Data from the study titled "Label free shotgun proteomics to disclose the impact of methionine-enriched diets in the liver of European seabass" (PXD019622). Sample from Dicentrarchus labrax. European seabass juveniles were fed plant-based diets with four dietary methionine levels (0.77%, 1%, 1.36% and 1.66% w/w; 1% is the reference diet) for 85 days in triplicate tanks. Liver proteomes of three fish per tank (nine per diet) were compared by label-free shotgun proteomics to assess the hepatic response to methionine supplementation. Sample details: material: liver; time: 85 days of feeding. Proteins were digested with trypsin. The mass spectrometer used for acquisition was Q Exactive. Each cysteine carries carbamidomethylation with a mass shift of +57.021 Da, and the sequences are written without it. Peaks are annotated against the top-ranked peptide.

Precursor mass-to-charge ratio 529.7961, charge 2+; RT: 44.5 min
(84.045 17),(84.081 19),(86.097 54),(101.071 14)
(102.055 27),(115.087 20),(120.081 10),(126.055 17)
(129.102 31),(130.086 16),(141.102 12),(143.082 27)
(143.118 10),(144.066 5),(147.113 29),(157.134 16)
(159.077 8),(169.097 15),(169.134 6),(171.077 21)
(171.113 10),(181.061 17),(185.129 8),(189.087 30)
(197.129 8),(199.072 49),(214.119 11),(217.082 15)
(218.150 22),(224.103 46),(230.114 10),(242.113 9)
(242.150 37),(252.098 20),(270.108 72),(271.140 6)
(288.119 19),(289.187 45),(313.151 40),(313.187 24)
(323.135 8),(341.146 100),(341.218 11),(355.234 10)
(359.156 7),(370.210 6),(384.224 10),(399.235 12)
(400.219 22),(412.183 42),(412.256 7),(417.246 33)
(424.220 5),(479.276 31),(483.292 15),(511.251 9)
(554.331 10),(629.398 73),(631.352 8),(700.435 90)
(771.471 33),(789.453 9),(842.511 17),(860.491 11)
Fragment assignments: 147.113 y1 +K, 218.150 y2 +A, 289.187 y3 +A, 417.246 y4 +Q, 629.398 y6 +VL, 700.435 y7 +A, 771.471 y8 +A, 842.511 y9 +A, 217.082 b2 +ES, 288.119 b3 +A, 359.156 b4 +A, 129.102 y1-18, 130.086 y1-17, 399.235 y4-18, 400.219 y4-17, 199.072 b2-18, 270.108 b3-18, 341.146 b4-18, 412.183 b5-18, 511.251 b6-18, 102.055 a1, 189.087 a2, 115.087 internal-AA-28, 143.082 internal-AA, 143.118 internal-AV-28, 159.077 internal-SA, 171.113 internal-AV, 214.119 internal-AAA, 230.114 internal-SAA, 242.150 internal-LQ, 271.140 internal-QAA, 313.187 internal-LQA, 341.218 internal-VLQ, 355.234 internal-AAVL, 384.224 internal-LQAA, 412.256 internal-AVLQ, 84.045 imm(E-18), 84.081 imm(K-17), 86.097 imm(L/I), 101.071 imm(Q)
Top candidate: ESAAAVLQAAK
Probability: 0.99
Modifications: none
Intensity explained: 76%
Cleavages seen: 8 of 10
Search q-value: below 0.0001
Protein: Formimidoyltransferase-cyclodeaminase (ftcd, A0A8C4H032)
Position in protein: 532-542
Organism: Dicentrarchus labrax
Observed mass: 1057.578 Da
Order not shown by the fragments: E1-S2, V6-L7